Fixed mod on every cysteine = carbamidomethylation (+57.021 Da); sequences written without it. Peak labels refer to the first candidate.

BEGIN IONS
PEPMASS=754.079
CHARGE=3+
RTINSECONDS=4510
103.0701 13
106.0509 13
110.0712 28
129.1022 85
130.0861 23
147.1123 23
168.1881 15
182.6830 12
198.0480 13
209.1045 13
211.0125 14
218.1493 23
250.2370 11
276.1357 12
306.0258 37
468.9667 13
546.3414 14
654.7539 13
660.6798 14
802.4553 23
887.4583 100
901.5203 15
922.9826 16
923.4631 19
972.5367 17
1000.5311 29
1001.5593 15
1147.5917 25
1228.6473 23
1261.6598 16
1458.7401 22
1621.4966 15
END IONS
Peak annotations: [(147.1123, "y1+ +K"), (218.1493, "y2+ +A"), (802.4553, "y7+"), (901.5203, "y8+ +V"), (1147.5917, "y10+ +DM"), (546.3414, "b4+"), (887.4583, "b7+ +PDE"), (1000.5311, "b8+ +I"), (1228.6473, "b10+ +ID"), (1458.7401, "b12+ +MV"), (922.9826, "b15++ +KEE"), (129.1022, "y1-H2O+"), (130.0861, "y1-NH3+"), (972.5367, "a8+")]
Assignment: YLRIPDEIIDMVKEEVVAK
Probability correct: 0.99
Modifications: none; Elemental formula: C102H170N24O31S; Matched intensity: 61%; Cleavages seen: 10 of 18; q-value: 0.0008; Precursor neutral mass: 2259.215 Da

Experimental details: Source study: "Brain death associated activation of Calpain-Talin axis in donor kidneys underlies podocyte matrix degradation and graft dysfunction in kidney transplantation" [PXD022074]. Source organism: Homo sapiens. Sample conditions: run type: fraction series; material: kidney cortex biopsy, pooled; fraction: gel slice 22. Proteolytic enzyme: trypsin. MS/MS acquired on Q Exactive HF.